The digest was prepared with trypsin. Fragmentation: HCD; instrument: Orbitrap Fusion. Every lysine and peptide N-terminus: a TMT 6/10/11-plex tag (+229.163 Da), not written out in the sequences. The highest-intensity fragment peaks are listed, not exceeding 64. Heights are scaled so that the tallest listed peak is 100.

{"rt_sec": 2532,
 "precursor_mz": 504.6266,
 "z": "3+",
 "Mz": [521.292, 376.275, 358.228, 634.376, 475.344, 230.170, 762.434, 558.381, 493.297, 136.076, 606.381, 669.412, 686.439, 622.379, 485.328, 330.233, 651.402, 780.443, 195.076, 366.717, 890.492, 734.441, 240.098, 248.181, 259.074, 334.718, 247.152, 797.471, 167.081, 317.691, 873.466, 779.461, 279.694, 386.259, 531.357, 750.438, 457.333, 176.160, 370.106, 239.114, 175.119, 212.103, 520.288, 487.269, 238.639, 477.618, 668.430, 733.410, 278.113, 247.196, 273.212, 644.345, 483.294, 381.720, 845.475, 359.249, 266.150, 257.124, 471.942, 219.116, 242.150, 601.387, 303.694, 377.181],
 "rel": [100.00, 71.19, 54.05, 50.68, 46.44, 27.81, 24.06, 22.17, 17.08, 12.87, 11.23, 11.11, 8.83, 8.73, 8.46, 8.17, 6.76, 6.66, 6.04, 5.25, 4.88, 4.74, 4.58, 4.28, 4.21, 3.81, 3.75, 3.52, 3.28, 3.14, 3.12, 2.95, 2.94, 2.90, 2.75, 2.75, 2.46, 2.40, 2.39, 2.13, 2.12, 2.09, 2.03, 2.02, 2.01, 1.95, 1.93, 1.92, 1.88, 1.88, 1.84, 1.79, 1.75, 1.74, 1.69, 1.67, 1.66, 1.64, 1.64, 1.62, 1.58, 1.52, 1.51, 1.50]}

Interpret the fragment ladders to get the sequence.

At charge 3+, a precursor m/z of 504.6266 gives a neutral mass of 1510.858 Da.

y ladder (C-terminus first), start = water + proton (19.018):
y1 376.275: +357.257 = K(+229.16)
y2 475.344: +99.069 = V
y3 622.379: +147.035 = M(+15.99)
y4 750.438: +128.059 = Q
Interval from the last y ion to the full peptide (MH+): 761.43 = an open gap

We read the b series from the N-terminus, starting from a proton (1.007):
b1 358.228: +357.221 = Q with the terminal +229.16
b2 521.292: +163.064 = Y
b3 634.376: +113.084 = L/I
b4 762.434: +128.058 = Q
b5 890.492: +128.058 = Q
The whole peptide (MH+ - H2O) lies 603.36 above the last b ion, matching an open gap

The peptide in the match is QYLQQM(ox)VK, at 1510.858 Da by calculation. Note that the steps do not separate L from I.

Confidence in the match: 99%
Peak assignments: 376.275 = y1, 475.344 = y2, 622.379 = y3, 750.438 = y4, 358.228 = b1, 521.292 = b2, 634.376 = b3, 762.434 = b4, 890.492 = b5, 359.249 = y1-NH3, 457.333 = y2-H2O, 558.381 = y3-CH4SO, 686.439 = y4-CH4SO, 733.410 = y4-NH3, 873.466 = b5-NH3, 330.233 = a1, 493.297 = a2, 606.381 = a3, 734.441 = a4, 483.294 = parent-CH4SO 3+, 242.150 = internal-LQ, 257.124 = internal-QQ, 136.076 = immonium Y, 230.170 = tag ion